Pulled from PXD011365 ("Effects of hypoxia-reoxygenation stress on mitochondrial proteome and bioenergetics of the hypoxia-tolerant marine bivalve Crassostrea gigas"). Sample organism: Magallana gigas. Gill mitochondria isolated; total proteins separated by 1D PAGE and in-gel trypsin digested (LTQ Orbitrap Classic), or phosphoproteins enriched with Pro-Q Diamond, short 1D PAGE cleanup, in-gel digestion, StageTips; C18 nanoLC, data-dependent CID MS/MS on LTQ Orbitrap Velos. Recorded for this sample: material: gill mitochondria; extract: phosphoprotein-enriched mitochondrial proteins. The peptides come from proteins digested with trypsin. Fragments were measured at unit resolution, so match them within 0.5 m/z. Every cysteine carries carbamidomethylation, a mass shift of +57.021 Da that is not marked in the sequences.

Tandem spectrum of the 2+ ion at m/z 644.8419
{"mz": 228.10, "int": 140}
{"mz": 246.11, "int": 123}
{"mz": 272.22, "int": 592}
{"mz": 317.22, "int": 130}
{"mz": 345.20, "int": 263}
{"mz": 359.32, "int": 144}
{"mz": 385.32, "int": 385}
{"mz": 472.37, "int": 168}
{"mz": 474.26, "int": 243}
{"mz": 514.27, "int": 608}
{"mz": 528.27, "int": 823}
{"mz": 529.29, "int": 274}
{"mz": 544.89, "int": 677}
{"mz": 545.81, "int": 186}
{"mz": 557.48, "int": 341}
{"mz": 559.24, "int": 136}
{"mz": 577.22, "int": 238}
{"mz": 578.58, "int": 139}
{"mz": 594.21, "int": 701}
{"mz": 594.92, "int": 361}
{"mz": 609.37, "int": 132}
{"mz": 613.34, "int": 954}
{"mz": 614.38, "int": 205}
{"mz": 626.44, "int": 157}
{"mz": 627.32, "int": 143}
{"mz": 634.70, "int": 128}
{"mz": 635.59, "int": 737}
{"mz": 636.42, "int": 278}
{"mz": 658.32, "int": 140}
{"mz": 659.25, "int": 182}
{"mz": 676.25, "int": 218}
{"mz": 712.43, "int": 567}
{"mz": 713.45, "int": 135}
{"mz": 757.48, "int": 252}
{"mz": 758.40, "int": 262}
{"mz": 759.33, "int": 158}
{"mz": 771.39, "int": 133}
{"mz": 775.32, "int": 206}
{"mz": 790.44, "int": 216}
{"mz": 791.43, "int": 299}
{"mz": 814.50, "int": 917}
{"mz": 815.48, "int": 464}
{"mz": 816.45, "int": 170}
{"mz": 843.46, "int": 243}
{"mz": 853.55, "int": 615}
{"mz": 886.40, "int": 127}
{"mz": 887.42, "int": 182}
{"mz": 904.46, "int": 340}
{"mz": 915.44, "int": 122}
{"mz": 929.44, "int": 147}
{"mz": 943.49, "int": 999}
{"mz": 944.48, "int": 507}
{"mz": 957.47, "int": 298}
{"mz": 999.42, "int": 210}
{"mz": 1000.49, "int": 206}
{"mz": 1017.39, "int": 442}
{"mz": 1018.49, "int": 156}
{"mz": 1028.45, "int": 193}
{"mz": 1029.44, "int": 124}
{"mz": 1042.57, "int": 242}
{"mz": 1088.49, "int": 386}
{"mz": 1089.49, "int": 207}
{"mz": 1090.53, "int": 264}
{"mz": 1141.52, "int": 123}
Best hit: TVMNMVVEIPR
Estimated probability: 0.99
Modified residues: none; Elemental formula: C55H97N15O16S2; Calculated mass: 1287.6679 Da; Precursor error: +1.0 ppm; Explained intensity: 50%; Neutral mass: 1287.669 Da
What each peak is:
| m/z | ion |
|---|---|
| 272.22 | y_2 +PR |
| 385.32 | y_3 +I |
| 514.27 | y_4 +E |
| 613.34 | y_5 +V |
| 712.43 | y_6 +V |
| 843.46 | y_7 +M |
| 957.47 | y_8 +N |
| 1088.49 | y_9 +M |
| 544.89 | y_9(2+) |
| 594.21 | y_10(2+) +V |
| 577.22 | b_5 |
| 676.25 | b_6 +V |
| 775.32 | b_7 +V |
| 904.46 | b_8 +E |
| 1017.39 | b_9 +I |
| 559.24 | b_5-18 |
| 658.32 | b_6-18 |
| 659.25 | b_6-17 |
| 757.48 | b_7-18 |
| 758.40 | b_7-17 |
| 886.40 | b_8-18 |
| 887.42 | b_8-17 |
| 999.42 | b_9-18 |
| 635.59 | prec-18(2+) |
| 614.38 | y_5 M+1 |
| 713.45 | y_6 M+1 |
| 759.33 | b_7-17 M+1 |
| 1018.49 | b_9 M+1 |
| 1089.49 | y_9 M+1 |